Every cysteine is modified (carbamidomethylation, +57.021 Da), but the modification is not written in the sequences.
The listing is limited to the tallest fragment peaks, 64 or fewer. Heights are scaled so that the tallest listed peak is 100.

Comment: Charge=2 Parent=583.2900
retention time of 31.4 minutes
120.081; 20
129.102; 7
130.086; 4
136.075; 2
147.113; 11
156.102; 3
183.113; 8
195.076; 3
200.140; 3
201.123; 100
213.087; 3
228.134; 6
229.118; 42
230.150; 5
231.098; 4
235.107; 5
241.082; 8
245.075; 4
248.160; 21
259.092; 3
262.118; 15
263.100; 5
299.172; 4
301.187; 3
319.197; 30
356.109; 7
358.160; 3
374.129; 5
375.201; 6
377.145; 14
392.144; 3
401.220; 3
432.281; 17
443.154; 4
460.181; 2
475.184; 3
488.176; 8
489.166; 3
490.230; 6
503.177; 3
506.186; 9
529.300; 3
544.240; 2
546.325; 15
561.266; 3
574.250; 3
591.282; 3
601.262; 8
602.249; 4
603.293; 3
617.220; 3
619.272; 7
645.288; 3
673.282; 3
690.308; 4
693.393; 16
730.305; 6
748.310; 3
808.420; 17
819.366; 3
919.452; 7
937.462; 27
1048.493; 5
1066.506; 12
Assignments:
y1 147.113
y2 248.160
y3 319.197
y4 432.281
y5 546.325
y6 693.393
y7 808.420
y8 937.462
y9 1066.506
b2 229.118
b3 358.160
y1-H2O 129.102
y1-NH3 130.086
y2-H2O 230.150
y3-H2O 301.187
y5-NH3 529.300
y8-H2O 919.452
y9-H2O 1048.493
b5-H2O 602.249
a2 201.123
internal NL-CO 200.140
internal NL 228.134
internal EE-CO 231.098
internal EE-H2O 241.082
internal ED 245.075
internal EE 259.092
internal FN 262.118
internal NLA 299.172
internal FNL 375.201
internal DFN 377.145
internal EDF 392.144
internal DFNL 490.230
internal EDFN 506.186
F immonium 120.081
Proposed peptides:
1. VEEDFNLATK	firm, 99%
Residues the ladder does not order: none

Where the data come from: Sample details: run type: standard. Which fragmentation method? HCD. No biological sample was used; the peptides were synthesised.